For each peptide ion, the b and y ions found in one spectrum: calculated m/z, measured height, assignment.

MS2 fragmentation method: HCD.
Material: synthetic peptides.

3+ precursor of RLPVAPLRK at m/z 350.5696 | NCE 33
  147.113 → 4 "y(1)"
  184.126 → 4 "b(3)^2"
  257.179 → 18 "y(4)^2"
  270.192 → 100 "b(2)"
  292.698 → 1 "y(5)^2"
  303.214 → 4 "y(2)"
  367.245 → 9 "b(3)"
  416.298 → 16 "y(3)"
  466.314 → 57 "b(4)"
  513.351 → 70 "y(4)"
  537.351 → 8 "b(5)"
  584.388 → 19 "y(5)"
  683.456 → 2 "y(6)"

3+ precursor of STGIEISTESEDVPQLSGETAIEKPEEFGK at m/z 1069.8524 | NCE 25
  189.087 → 2 "b(2)"
  246.108 → 10 "b(3)"
  351.203 → 4 "y(3)"
  359.193 → 10 "b(4)"
  480.245 → 2 "y(4)"
  488.235 → 24 "b(5)"
  601.319 → 17 "b(6)"
  688.351 → 5 "b(7)"
  706.341 → 12 "y(6)"
  717.859 → 3 "y(13)^2"
  761.375 → 5 "y(14)^2"
  789.399 → 3 "b(8)"
  817.917 → 5 "y(15)^2"
  834.436 → 6 "y(7)"
  918.441 → 3 "b(9)"
  930.473 → 76 "y(17)^2"
  963.478 → 5 "y(8)"
  980.007 → 14 "y(18)^2"
  1005.474 → 2 "b(10)"
  1037.521 → 18 "y(19)^2"
  1076.562 → 4 "y(9)"
  1102.042 → 14 "y(20)^2"
  1145.558 → 41 "y(21)^2"
  1147.599 → 3 "y(10)"
  1210.079 → 24 "y(22)^2"
  1248.647 → 5 "y(11)"
  1249.543 → 3 "b(12)"
  1251.608 → 3 "b(24)^2"
  1260.603 → 32 "y(23)^2"
  1304.119 → 100 "y(24)^2"
  1348.611 → 10 "b(13)"
  1360.661 → 41 "y(25)^2"
  1425.182 → 37 "y(26)^2"
  1434.711 → 4 "y(13)"
  1510.235 → 4 "y(28)^2"
  1521.743 → 6 "y(14)"
  1686.807 → 2 "b(16)"
  1859.938 → 8 "y(17)"

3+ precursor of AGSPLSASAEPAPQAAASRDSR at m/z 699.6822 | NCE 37
  175.119 → 7 "y(1)"
  216.098 → 5 "b(3)"
  262.151 → 100 "y(2)"
  313.151 → 33 "b(4)"
  377.178 → 4 "y(3)"
  426.235 → 2 "b(5)"
  529.771 → 11 "y(10)^2"
  565.289 → 22 "y(11)^2"
  620.311 → 2 "y(5)"
  762.385 → 4 "y(7)"
  833.422 → 2 "y(8)"
  892.948 → 85 "y(18)^2"
  1058.534 → 9 "y(10)"
  1129.571 → 4 "y(11)"
  1426.703 → 4 "y(14)"

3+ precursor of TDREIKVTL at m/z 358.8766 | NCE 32
  132.102 → 100 "y(1)"
  217.082 → 28 "b(2)"
  233.150 → 68 "y(2)"
  373.183 → 48 "b(3)"
  421.740 → 40 "b(7)^2"
  487.287 → 27 "y(8)^2"
  502.226 → 59 "b(4)"
  615.310 → 63 "b(5)"
  743.405 → 70 "b(6)"

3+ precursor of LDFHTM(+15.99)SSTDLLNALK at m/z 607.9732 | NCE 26
  147.113 → 15 "y(1)"
  229.118 → 32 "b(2)"
  260.197 → 10 "y(2)"
  279.684 → 3 "y(5)^2"
  307.650 → 1 "b(5)^2"
  331.234 → 12 "y(3)"
  336.226 → 10 "y(6)^2"
  376.187 → 1 "b(3)"
  381.168 → 17 "b(6)^2"
  393.740 → 2 "y(7)^2"
  424.684 → 15 "b(7)^2"
  444.263 → 9 "y(8)^2"
  445.277 → 49 "y(4)"
  468.200 → 8 "b(8)^2"
  487.779 → 2 "y(9)^2"
  513.246 → 7 "b(4)"
  518.724 → 2 "b(9)^2"
  558.361 → 100 "y(5)"
  576.237 → 37 "b(10)^2"
  604.813 → 1 "y(11)^2"
  614.293 → 6 "b(5)"
  632.779 → 9 "b(11)^2"
  655.337 → 2 "y(12)^2"
  671.445 → 62 "y(6)"
  689.321 → 2 "b(12)^2"
  723.867 → 9 "y(13)^2"
  746.343 → 3 "b(13)^2"
  761.329 → 16 "b(6)"
  781.861 → 6 "b(14)^2"
  786.472 → 96 "y(7)"
  797.401 → 35 "y(14)^2"
  838.403 → 1 "b(15)^2"
  848.361 → 23 "b(7)"
  854.914 → 56 "y(15)^2"
  887.520 → 71 "y(8)"
  935.393 → 11 "b(8)"
  974.552 → 10 "y(9)"
  1036.440 → 3 "b(9)"
  1061.584 → 10 "y(10)"
  1151.467 → 24 "b(10)"
  1208.619 → 2 "y(11)"
  1264.551 → 7 "b(11)"
  1309.667 → 3 "y(12)"
  1562.716 → 1 "b(14)"

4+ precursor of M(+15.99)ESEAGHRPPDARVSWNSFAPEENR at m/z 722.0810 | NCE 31
  175.119 → 10 "y(1)"
  277.085 → 24 "b(2)"
  289.162 → 20 "y(2)"
  322.654 → 39 "y(5)^2"
  358.172 → 3 "y(6)^2"
  364.117 → 8 "b(3)"
  418.204 → 11 "y(3)"
  457.693 → 4 "b(8)^2"
  493.160 → 2 "b(4)"
  547.247 → 11 "y(4)"
  612.259 → 3 "b(11)^2"
  644.300 → 73 "y(5)"
  646.295 → 7 "b(17)^3"
  657.982 → 4 "y(17)^3"
  675.306 → 5 "b(18)^3"
  710.016 → 7 "y(18)^3"
  715.337 → 30 "y(6)"
  718.334 → 11 "y(12)^2"
  748.008 → 2 "b(20)^3"
  755.702 → 7 "y(19)^3"
  774.709 → 26 "y(20)^3"
  775.362 → 15 "b(14)^2"
  796.384 → 2 "y(13)^2"
  798.388 → 36 "y(21)^3"
  818.878 → 2 "b(15)^2"
  823.373 → 5 "b(22)^3"
  831.903 → 58 "y(14)^2"
  841.402 → 29 "y(22)^3"
  862.405 → 10 "y(7)"
  870.413 → 100 "y(23)^3"
  913.427 → 23 "y(24)^3"
  937.943 → 3 "y(16)^2"
  949.437 → 10 "y(8)"
  968.940 → 2 "b(17)^2"
  986.469 → 18 "y(17)^2"
  1012.456 → 5 "b(18)^2"
  1063.480 → 3 "y(9)"
  1161.560 → 4 "y(20)^2"

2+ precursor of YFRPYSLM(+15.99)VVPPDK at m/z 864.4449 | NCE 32
  147.113 → 4 "y(1)"
  262.140 → 3 "y(2)"
  311.139 → 2 "b(2)"
  359.193 → 17 "y(3)"
  456.245 → 100 "y(4)"
  467.240 → 4 "b(3)"
  537.758 → 13 "b(8)^2"
  555.314 → 3 "y(5)"
  587.292 → 4 "b(9)^2"
  727.356 → 1 "b(5)"
  814.388 → 2 "b(6)"
  927.472 → 5 "b(7)"
  1074.508 → 7 "b(8)"
  1173.576 → 9 "b(9)"
  1272.645 → 27 "b(10)"
  1581.777 → 1 "b(13)"

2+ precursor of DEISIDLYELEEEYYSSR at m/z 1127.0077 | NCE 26
  175.119 → 9 "y(1)"
  245.077 → 70 "b(2)"
  262.151 → 22 "y(2)"
  349.183 → 73 "y(3)"
  358.161 → 52 "b(3)"
  445.193 → 47 "b(4)"
  512.246 → 63 "y(4)"
  558.277 → 14 "b(5)"
  673.304 → 56 "b(6)"
  675.310 → 58 "y(5)"
  786.388 → 30 "b(7)"
  804.352 → 41 "y(6)"
  904.915 → 1 "y(14)^2"
  933.395 → 70 "y(7)"
  948.431 → 7 "y(15)^2"
  949.451 → 24 "b(8)"
  1004.973 → 5 "y(16)^2"
  1062.438 → 100 "y(8)"
  1078.494 → 27 "b(9)"
  1175.521 → 80 "y(9)"
  1191.578 → 13 "b(10)"
  1304.564 → 99 "y(10)"
  1320.621 → 7 "b(11)"
  1449.663 → 8 "b(12)"
  1467.627 → 79 "y(11)"
  1578.706 → 3 "b(13)"
  1580.712 → 21 "y(12)"
  1695.738 → 39 "y(13)"
  1808.823 → 5 "y(14)"
  1895.854 → 7 "y(15)"